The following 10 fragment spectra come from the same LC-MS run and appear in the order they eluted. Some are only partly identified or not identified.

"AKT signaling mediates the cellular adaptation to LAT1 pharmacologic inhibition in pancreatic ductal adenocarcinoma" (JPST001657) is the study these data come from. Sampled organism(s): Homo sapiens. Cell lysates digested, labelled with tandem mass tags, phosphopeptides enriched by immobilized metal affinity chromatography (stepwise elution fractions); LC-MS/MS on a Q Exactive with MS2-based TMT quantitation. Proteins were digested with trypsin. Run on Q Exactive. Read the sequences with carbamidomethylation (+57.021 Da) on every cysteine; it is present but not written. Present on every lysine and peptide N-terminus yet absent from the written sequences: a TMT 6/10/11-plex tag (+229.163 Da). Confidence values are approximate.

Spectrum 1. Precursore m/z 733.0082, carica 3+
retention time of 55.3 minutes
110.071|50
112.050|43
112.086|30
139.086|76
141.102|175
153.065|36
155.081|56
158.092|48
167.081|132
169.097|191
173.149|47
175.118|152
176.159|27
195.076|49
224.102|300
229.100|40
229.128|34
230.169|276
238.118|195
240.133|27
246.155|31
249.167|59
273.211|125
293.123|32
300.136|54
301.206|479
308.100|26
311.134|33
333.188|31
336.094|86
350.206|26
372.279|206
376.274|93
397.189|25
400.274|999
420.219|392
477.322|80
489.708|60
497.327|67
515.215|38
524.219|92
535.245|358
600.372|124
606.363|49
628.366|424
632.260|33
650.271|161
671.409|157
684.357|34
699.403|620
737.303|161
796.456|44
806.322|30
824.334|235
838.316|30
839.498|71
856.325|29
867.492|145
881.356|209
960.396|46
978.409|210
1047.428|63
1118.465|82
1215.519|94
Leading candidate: AVPM[+15.9949]APAPASPGS[+79.9663]SN[+0.9840]DSSAR as its M+1 isotope - 0.85; alternatively other - 0.15
Elemental formula: C84[13C]4H144N24[15N]O36PS
Calculated mass: 2194.9769 Da
Measured neutral mass: 2196.003 Da (M+1 peak)
Assigned peaks: 175.118 y1 | 246.155 y2 | 333.188 y3 | 420.219 y4 | 535.245 y5 | 650.271 y6 | 737.303 y7 | 301.206 b1 | 400.274 b2 | 497.327 b3 | 158.092 y1-NH3 | 229.128 y2-NH3 | 632.260 y6-H2O | 806.322 y8-H3PO4 | 960.396 y10-H3PO4 | 1047.428 y11-H3PO4 | 524.219 y11-H3PO4 2+ | 1118.465 y12-H3PO4 | 1215.519 y13-H3PO4 | 273.211 a1 | 372.279 a2 | 141.102 int AP-CO | 155.081 int PG | 169.097 int AP | 240.133 int APA | 112.086 imm(R-NH3) | 230.169 tag ion

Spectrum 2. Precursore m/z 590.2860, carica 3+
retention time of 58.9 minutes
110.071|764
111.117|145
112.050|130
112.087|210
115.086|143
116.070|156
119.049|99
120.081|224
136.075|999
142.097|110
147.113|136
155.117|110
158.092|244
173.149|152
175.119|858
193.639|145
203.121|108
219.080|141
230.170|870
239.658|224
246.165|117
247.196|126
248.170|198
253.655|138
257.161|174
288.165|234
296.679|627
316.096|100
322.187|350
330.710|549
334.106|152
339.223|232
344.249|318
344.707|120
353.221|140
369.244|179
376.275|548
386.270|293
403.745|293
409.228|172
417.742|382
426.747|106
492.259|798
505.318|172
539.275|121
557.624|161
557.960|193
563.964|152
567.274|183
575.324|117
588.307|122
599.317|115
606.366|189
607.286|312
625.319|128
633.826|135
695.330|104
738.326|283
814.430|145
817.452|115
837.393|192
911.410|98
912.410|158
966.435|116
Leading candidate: unknown
Measured neutral mass: 1767.836 Da

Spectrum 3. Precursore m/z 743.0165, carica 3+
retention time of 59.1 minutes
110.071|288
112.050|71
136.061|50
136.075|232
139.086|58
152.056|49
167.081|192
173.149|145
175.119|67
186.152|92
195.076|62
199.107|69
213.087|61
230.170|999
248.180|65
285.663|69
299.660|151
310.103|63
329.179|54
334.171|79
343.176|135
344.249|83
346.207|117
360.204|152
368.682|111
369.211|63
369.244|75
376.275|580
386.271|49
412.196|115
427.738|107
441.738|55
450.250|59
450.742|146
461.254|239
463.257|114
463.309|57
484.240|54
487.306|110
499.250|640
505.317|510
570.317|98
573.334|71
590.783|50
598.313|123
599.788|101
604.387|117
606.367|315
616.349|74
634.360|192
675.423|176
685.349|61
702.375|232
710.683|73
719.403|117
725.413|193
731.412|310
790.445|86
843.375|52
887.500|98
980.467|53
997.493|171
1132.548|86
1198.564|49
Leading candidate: RFGEYN[+0.9840]S[+79.9663]NMSPEEK - 0.90
Elemental formula: C87[13C]8H146N21[15N]2O34PS
Calculated mass: 2226.0070 Da
Measured neutral mass: 2226.028 Da
Assigned peaks: 376.275 y1 | 505.317 y2 | 634.360 y3 | 731.412 y4 | 386.271 b1 | 719.403 b4 | 360.204 b4 2+ | 441.738 b5 2+ | 997.493 b6 | 499.250 b6 2+ | 487.306 y2-H2O | 616.349 y3-H2O | 1132.548 y8-H3PO4 | 573.334 b3-NH3 | 702.375 b4-NH3 | 980.467 b6-NH3 | 590.783 b8-H3PO4 2+ | 136.075 imm(Y) | 230.170 tag ion

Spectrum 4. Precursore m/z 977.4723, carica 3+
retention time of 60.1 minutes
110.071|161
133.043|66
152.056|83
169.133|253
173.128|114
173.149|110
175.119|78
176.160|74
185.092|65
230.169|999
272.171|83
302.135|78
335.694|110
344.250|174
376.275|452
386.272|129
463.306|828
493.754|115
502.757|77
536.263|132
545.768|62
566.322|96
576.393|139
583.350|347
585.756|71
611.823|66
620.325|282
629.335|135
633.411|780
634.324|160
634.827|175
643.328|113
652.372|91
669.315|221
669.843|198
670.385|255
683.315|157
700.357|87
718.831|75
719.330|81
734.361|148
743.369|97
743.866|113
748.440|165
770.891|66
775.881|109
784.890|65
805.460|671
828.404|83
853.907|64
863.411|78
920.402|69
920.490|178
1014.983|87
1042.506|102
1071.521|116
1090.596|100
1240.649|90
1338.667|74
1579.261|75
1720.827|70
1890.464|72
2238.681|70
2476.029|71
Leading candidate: RQS[+79.9663]SPSCGPVAETSSIGN[+0.9840]GDGISK - 0.90
Elemental formula: C111[13C]8H199N32[15N]2O47PS
Calculated mass: 2929.3894 Da
Measured neutral mass: 2929.395 Da
Assigned peaks: 376.275 y1 | 463.306 y2 | 576.393 y3 | 633.411 y4 | 748.440 y5 | 805.460 y6 | 920.490 y7 | 1090.596 y9 | 386.272 b1 | 683.315 b10 2+ | 718.831 b11 2+ | 583.350 b3-H3PO4 | 670.385 b4-H3PO4 | 335.694 b4-H3PO4 2+ | 1071.521 b8-H3PO4 | 536.263 b8-H3PO4 2+ | 634.324 b10-H3PO4 2+ | 1338.667 b11-H3PO4 | 669.843 b11-H3PO4 2+ | 734.361 b12-H3PO4 2+ | 784.890 b13-H3PO4 2+ | 828.404 b14-H3PO4 2+ | 185.092 int SP | 302.135 int AET | 133.043 imm(C(cam)) | 230.169 tag ion | 634.827 b10-H3PO4 2+ isotope | 719.330 b11 2+ isotope

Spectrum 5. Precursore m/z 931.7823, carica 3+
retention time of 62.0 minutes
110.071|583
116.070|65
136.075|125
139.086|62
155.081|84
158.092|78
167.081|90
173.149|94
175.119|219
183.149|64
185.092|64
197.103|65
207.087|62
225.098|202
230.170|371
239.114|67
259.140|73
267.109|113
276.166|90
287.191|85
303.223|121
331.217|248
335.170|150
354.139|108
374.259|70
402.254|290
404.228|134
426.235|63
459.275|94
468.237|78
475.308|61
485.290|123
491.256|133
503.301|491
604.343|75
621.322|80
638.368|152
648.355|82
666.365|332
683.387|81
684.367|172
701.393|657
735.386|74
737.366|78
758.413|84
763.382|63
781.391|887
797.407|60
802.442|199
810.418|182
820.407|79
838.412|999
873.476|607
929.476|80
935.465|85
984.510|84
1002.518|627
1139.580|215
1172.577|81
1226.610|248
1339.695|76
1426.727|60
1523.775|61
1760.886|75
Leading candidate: TATYN[+0.9840]GPPAS[+79.9663]PSLSHEATPLSQTR - 0.90
Elemental formula: C114[13C]4H187N31[15N]O44P
Calculated mass: 2792.3221 Da
Measured neutral mass: 2792.325 Da
Assigned peaks: 175.119 y1 | 276.166 y2 | 404.228 y3 | 491.256 y4 | 604.343 y5 | 701.393 y6 | 802.442 y7 | 873.476 y8 | 1002.518 y9 | 1139.580 y10 | 1226.610 y11 | 1339.695 y12 | 1426.727 y13 | 1523.775 y14 | 331.217 b1 | 402.254 b2 | 503.301 b3 | 666.365 b4 | 781.391 b5 | 838.412 b6 | 935.465 b7 | 158.092 y1-NH3 | 259.140 y2-NH3 | 683.387 y6-H2O | 684.367 y6-NH3 | 984.510 y9-H2O | 1760.886 y17-H3PO4 | 929.476 y18-H3PO4 2+ | 485.290 b3-H2O | 648.355 b4-H2O | 763.382 b5-H2O | 820.407 b6-H2O | 1172.577 b10-H3PO4 | 303.223 a1 | 374.259 a2 | 475.308 a3 | 638.368 a4 | 810.418 a6 | 155.081 int GP | 167.081 int PS-H2O | 185.092 int PS | 197.103 int SH-CO | 207.087 int SH-H2O | 225.098 int SH | 239.114 int HE-CO | 267.109 int HE | 354.139 int SHE | 426.235 int PLSQ | 110.071 imm(H) | 136.075 imm(Y) | 230.170 tag ion

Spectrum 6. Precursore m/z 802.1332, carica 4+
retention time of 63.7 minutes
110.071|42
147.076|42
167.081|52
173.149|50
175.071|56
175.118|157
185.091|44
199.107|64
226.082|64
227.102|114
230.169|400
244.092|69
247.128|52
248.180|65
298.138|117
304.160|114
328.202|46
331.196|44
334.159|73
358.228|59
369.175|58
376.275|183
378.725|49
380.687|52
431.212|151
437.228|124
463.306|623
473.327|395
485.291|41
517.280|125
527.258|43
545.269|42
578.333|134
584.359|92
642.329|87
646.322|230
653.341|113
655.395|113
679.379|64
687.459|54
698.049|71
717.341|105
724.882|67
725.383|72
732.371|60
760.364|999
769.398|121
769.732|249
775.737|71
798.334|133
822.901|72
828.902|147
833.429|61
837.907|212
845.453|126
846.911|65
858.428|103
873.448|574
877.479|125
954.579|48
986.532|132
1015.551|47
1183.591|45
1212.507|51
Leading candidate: ASEENLLSS[+79.9663]SSVPSADRDSSPTTN[+0.9840]SK - 0.90
Elemental formula: C122[13C]8H216N33[15N]2O56P
Calculated mass: 3204.5077 Da
Measured neutral mass: 3204.504 Da
Assigned peaks: 376.275 y1 | 463.306 y2 | 578.333 y3 | 679.379 y4 | 877.479 y6 | 846.911 y14 2+ | 517.280 b3 | 646.322 b4 | 760.364 b5 | 873.448 b6 | 986.532 b7 | 837.907 y14-H2O 2+ | 732.371 a5 | 845.453 a6 | 147.076 int SS-CO | 167.081 int PS-H2O | 175.071 int SS | 185.091 int PS | 199.107 int PT | 226.082 int EN-H2O | 244.092 int EN | 527.258 int PSADR | 230.169 tag ion

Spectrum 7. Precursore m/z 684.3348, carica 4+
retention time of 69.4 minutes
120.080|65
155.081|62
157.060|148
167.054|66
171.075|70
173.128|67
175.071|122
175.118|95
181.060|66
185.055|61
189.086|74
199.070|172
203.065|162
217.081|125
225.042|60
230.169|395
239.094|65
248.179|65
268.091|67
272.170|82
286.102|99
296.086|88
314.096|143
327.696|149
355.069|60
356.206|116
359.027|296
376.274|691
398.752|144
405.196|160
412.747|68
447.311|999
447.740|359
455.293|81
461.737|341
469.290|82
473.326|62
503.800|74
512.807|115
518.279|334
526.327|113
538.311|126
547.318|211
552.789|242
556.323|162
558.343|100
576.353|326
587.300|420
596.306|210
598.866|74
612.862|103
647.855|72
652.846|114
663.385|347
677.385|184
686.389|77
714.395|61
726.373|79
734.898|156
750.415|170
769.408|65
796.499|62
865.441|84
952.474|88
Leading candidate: RAS[+79.9663]QGLLSSIEN[+0.9840]SESDSSEAK - 0.75; alternatively RAS[+79.9663]QGLLSSIENSESDSSEAK as its M+1 isotope - 0.15
The 1 Da shift has two readings: isotope or deamidation.
Measured neutral mass: 2733.310 Da
Assigned peaks under the best match: 376.274 y1 | 447.311 y2 | 576.353 y3 | 663.385 y4 | 750.415 y5 | 865.441 y6 | 952.474 y7 | 405.196 b5 2+ | 461.737 b6 2+ | 518.279 b7 2+ | 726.373 b11 2+ | 558.343 y3-H2O | 526.327 b3-H3PO4 | 327.696 b4-H3PO4 2+ | 356.206 b5-H3PO4 2+ | 412.747 b6-H3PO4 2+ | 469.290 b7-H3PO4 2+ | 512.807 b8-H3PO4 2+ | 552.789 b8-H2O 2+ | 556.323 b9-H3PO4 2+ | 612.862 b10-H3PO4 2+ | 652.846 b10-H2O 2+ | 677.385 b11-H3PO4 2+ | 734.898 b12-H3PO4 2+ | 596.306 a3 | 157.060 int SS-H2O | 175.071 int SS | 185.055 int N[+0.9840]S-H2O | 189.086 int SE-CO | 199.070 int SE-H2O | 203.065 int N[+0.9840]S | 217.081 int SE | 230.169 tag ion

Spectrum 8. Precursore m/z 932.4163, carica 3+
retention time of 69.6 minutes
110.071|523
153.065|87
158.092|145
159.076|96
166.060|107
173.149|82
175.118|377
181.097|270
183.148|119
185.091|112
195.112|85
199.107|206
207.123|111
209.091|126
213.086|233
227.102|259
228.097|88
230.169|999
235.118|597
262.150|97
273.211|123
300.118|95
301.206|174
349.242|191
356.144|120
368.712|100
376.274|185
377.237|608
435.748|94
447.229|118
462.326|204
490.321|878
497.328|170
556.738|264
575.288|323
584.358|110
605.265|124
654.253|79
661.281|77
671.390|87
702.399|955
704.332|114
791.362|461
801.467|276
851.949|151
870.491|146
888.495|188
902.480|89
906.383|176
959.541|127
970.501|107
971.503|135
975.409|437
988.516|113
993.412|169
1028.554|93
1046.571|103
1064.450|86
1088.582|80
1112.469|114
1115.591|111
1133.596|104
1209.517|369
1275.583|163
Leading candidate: FLPDVSASSPEEPHS[+79.9663]DSEGAGSGAR - 0.99
Elemental formula: C111[13C]4H177N31[15N]O47P
Calculated mass: 2794.2286 Da
Measured neutral mass: 2794.227 Da
Assigned peaks: 175.118 y1 | 447.229 y5 | 575.288 y7 | 704.332 y8 | 791.362 y9 | 906.383 y10 | 654.253 y13 2+ | 377.237 b1 | 490.321 b2 | 702.399 b4 | 801.467 b5 | 888.495 b6 | 959.541 b7 | 1046.571 b8 | 1133.596 b9 | 158.092 y1-NH3 | 975.409 y11-H3PO4 | 1112.469 y12-H3PO4 | 556.738 y12-H3PO4 2+ | 1209.517 y13-H3PO4 | 605.265 y13-H3PO4 2+ | 870.491 b6-H2O | 1028.554 b8-H2O | 1115.591 b9-H2O | 349.242 a1 | 462.326 a2 | 159.076 int SA | 185.091 int SP | 199.107 int PE-CO | 207.123 int PH-CO | 209.091 int PE-H2O | 213.086 int PD | 227.102 int PE | 235.118 int PH | 356.144 int PEE | 110.071 imm(H) | 230.169 tag ion

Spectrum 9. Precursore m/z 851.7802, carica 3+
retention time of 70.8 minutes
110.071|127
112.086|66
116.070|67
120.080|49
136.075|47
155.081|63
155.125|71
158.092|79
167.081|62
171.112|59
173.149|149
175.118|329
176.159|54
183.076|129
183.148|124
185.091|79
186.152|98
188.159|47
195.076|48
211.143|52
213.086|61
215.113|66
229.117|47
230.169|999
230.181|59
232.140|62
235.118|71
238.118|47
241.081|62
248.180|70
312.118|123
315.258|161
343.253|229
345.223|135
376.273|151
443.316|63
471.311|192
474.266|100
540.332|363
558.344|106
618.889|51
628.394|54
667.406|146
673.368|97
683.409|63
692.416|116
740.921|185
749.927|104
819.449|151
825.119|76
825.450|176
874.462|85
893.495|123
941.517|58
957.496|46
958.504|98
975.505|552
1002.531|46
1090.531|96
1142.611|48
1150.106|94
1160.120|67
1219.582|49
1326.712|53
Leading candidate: LQS[+79.9663]PIKEENTTAVEEIGR as its M+1 isotope - 0.95
Elemental formula: C101[13C]8H185N26[15N]2O39P
Calculated mass: 2551.3300 Da
Measured neutral mass: 2552.319 Da (M+1 peak)
Assigned peaks: 175.118 y1 | 232.140 y2 | 345.223 y3 | 474.266 y4 | 874.462 y8 | 975.505 y9 | 343.253 b1 | 471.311 b2 | 158.092 y1-NH3 | 215.113 y2-NH3 | 957.496 y9-H2O | 540.332 b3-H3PO4 | 618.889 b7-H3PO4 2+ | 683.409 b8-H3PO4 2+ | 315.258 a1 | 443.316 a2 | 112.086 imm(R-NH3) | 230.169 tag ion | 958.504 y9-H2O isotope

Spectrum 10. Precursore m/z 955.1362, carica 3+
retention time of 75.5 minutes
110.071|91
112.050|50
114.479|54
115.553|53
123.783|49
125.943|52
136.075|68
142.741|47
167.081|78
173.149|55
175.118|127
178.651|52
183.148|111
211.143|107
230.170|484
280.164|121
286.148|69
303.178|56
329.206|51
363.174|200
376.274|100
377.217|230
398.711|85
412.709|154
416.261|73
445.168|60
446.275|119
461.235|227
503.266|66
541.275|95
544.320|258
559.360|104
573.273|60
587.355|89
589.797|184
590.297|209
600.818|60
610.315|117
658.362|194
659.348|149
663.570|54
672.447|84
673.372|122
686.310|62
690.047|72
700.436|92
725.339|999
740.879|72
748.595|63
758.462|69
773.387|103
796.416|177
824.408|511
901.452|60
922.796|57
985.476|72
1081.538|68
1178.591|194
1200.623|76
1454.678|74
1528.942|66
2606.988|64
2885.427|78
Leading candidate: AGHDDVPPLS[+79.9663]PLLPPM[+15.9949]QN[+0.9840]NQIQR - 0.45; alternatively AGHDDVPPLS[+79.9663]PLLPPM[+15.9949]QNN[+0.9840]QIQR - 0.45
Measured neutral mass: 2862.387 Da
Assigned peaks under the best match: 175.118 y1 | 303.178 y2 | 416.261 y3 | 544.320 y4 | 658.362 y5 | 773.387 y6 | 901.452 y7 | 573.273 y9 2+ | 610.315 b4 | 725.339 b5 | 363.174 b5 2+ | 824.408 b6 | 412.709 b6 2+ | 461.235 b7 2+ | 286.148 y2-NH3 | 1081.538 y9-CH4SO | 541.275 y9-CH4SO 2+ | 1178.591 y10-CH4SO | 1200.623 b10-H3PO4 | 600.818 b10-H3PO4 2+ | 796.416 a6 | 183.148 int PL-CO | 211.143 int PL | 110.071 imm(H) | 230.170 tag ion